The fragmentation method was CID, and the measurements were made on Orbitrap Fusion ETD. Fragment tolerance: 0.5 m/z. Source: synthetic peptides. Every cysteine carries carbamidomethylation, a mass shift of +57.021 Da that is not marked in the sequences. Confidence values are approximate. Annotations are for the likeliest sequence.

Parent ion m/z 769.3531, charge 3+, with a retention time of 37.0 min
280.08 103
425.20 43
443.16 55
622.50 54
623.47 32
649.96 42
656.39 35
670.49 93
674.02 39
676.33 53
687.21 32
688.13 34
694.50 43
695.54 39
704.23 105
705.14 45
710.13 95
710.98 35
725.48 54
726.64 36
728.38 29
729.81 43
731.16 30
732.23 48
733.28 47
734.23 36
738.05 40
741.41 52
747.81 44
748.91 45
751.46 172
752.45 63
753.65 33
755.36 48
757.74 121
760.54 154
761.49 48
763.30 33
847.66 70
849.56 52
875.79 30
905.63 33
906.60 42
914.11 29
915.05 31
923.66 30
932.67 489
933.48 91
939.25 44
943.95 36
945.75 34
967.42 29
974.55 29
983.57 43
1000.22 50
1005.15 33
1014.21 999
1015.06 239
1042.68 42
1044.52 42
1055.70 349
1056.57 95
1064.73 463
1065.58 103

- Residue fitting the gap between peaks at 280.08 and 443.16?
  Gap: 163.08 | Match: tyrosine (Y) | Residue mass: 163.06

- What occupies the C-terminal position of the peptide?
  C, cysteine.

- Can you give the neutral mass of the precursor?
  First m/z − 1.00728, then × 3: 2305.037 Da.

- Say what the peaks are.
  m/z 280.08: y2
m/z 443.16: y3
m/z 741.41: y6
m/z 967.42: y8
m/z 757.74: y13 2+
m/z 1044.52: b9
m/z 670.49: b12 2+
m/z 932.67: b17 2+
m/z 1014.21: b18 2+
m/z 1064.73: b19 2+
m/z 425.20: y3-H2O
m/z 1055.70: b19-H2O 2+
m/z 704.23: b19-H2O 3+
m/z 710.13: b13-H2O 2+ or b19 3+

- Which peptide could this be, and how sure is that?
  1. DILHLAEHDGTHPEQGLYTC (99%)

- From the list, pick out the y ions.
  y2, y3, y6, y8 and y13.

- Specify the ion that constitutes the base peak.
  m/z 1014.21 is b18 2+: the first 18 residues (DILHLAEHDGTHPEQGLY), charge 2+.

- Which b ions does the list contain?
  b9, b12, b17, b18 and b19.

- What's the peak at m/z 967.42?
  m/z 967.42 represents y8, namely the last 8 residues (PEQGLYTC), charge 1+.